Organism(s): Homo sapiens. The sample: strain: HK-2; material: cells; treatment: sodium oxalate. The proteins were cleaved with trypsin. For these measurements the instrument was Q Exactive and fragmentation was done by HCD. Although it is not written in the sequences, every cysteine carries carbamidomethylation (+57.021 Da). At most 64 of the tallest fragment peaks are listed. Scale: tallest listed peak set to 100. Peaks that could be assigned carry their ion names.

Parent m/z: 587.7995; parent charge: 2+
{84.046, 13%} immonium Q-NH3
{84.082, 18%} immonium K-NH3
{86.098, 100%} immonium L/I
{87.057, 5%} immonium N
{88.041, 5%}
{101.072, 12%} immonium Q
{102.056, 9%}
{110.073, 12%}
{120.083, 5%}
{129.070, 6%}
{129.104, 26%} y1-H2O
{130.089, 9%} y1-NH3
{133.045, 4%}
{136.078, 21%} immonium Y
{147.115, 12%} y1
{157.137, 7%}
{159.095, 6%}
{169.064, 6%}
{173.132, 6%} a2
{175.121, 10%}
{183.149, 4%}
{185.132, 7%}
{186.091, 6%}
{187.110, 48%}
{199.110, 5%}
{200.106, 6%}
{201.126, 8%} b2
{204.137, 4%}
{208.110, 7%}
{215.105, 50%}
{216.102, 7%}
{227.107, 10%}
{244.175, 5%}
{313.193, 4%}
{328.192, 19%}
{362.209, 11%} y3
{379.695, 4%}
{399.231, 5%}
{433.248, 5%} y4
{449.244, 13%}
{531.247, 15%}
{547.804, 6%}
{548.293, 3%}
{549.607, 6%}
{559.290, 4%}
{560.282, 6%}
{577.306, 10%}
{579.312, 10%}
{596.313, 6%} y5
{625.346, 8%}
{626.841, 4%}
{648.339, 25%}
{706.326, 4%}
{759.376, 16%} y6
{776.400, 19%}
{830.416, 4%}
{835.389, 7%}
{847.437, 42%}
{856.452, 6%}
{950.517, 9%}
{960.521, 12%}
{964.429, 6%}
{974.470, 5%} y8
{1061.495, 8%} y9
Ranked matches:
1. ISTNYYASQK	high
Modifications: none
Elemental formula: C52H79N13O18
Source protein: Endoplasmin (HSP90B1, P14625)
Position in protein: 673-682
Protein's organism: Homo sapiens
Neutral mass: 1173.584 Da
Stretches of unproven order: T3-N4, S8-Q9